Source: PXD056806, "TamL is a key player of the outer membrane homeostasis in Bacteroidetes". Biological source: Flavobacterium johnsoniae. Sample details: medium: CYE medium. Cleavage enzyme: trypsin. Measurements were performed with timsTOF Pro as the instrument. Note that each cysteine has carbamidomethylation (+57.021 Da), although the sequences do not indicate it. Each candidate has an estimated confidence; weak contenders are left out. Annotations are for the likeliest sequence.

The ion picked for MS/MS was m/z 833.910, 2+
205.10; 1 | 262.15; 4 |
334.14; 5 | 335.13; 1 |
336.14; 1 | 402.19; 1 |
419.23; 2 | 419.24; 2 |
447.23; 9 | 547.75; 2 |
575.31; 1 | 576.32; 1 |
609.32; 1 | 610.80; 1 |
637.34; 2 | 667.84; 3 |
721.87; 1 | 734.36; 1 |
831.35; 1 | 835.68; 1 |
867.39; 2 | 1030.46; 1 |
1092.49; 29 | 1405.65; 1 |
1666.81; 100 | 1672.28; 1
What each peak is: [(262.15, "y2+ +SR"), (1092.49, "y9+"), (610.80, "y10++ +K"), (205.10, "b2+ +GF"), (334.14, "b3+ +E"), (447.23, "b4+ +L"), (575.31, "b5+ +K"), (1030.46, "b9+"), (1405.65, "b12+ +FLD"), (734.36, "y6-H2O+"), (419.23, "a4+"), (1666.81, "p+")]
Potential peptides:
* GFELKPENDFLDSR, probability 90%
Modified residues: none
Intensity explained: 88%
Bond coverage: 6 of 13
Protein's organism: Flavobacterium johnsoniae